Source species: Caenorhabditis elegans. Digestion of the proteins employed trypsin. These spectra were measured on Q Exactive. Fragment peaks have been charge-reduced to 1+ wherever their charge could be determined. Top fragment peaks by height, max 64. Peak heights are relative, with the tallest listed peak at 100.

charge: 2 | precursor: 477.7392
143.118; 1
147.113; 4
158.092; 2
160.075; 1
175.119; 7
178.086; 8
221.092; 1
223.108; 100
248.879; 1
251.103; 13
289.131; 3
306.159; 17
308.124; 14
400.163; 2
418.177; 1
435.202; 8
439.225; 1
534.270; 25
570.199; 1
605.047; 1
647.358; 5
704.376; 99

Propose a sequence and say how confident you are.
{"SYGLVEMR": 0.99}

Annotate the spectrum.
223.108 a2; 704.376 y6; 534.270 y4; 306.159 y2; 308.124 b3; 251.103 b2; 435.202 y3; 175.119 y1; 647.358 y5; 289.131 y2-NH3; 158.092 y1-NH3; 221.092 internal YG; 418.177 y3-NH3

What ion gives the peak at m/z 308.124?
Assignment for m/z 308.124: b3, i.e. the first 3 residues (SYG), charge 1+.

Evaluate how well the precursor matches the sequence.
By calculation the m/z is 477.7393, which means an error of -0.2 ppm.

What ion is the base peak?
m/z 223.108 is due to a2, that is, the first 2 residues (SY), charge 1+, minus CO.

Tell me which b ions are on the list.
b2 and b3.